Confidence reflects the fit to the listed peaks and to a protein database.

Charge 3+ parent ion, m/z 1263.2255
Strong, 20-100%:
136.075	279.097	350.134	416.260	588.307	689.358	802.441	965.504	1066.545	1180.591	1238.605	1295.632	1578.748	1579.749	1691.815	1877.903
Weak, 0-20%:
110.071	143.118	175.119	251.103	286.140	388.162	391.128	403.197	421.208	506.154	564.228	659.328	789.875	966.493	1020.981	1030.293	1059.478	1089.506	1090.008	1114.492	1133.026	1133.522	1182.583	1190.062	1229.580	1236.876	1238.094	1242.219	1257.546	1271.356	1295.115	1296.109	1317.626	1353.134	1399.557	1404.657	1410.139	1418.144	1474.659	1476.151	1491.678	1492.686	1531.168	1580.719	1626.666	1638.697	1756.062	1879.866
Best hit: YDAVDMQDM(ox)NNPLSHYWISSSHNTYLTGDQLR
Match confidence: uncertain
Other candidates: YDAVDM(ox)QDMNNPLSHYWISSSHNTYLTGDQLR - uncertain
Taxon: Homo sapiens; Neutral mass: 3786.655 Da
Matched peaks (first sequence):
* 110.071 = imm. H
* 136.075 = imm. Y
* 175.119 = y1
* 251.103 = a2
* 279.097 = b2
* 286.140 = y5-NH3++
* 350.134 = b3
* 388.162 = internal SHY
* 391.128 = internal QDM(ox)
* 416.260 = y3
* 564.228 = b5
* 588.307 = y5
* 659.328 = y11++
* 689.358 = y6
* 789.875 = y14++
* 802.441 = y7
* 965.504 = y8
* 1020.981 = y17++
* 1066.545 = y9
* 1089.506 = y18++
* 1090.008 = y18++ 13C
* 1133.026 = y19++
* 1133.522 = y19++ 13C
* 1180.591 = y10
* 1229.580 = y21-NH3++
* 1238.094 = y21++
* 1257.546 = parent-NH3+++
* 1295.115 = y22++
* 1474.659 = y25-NH3++
* 1578.748 = y14
* 1579.749 = y14 13C
* 1691.815 = y15
* 1877.903 = y16

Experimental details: Source organism: Homo sapiens. Sample details: clinical group: histologically normal; time: adult; material: B cells; extract: basic reversed-phase peptide fractionation; method: basic reversed-phase fractionation, LTQ Orbitrap Elite; fraction: 22. Enzyme used for proteolysis: trypsin. Fragmentation by HCD.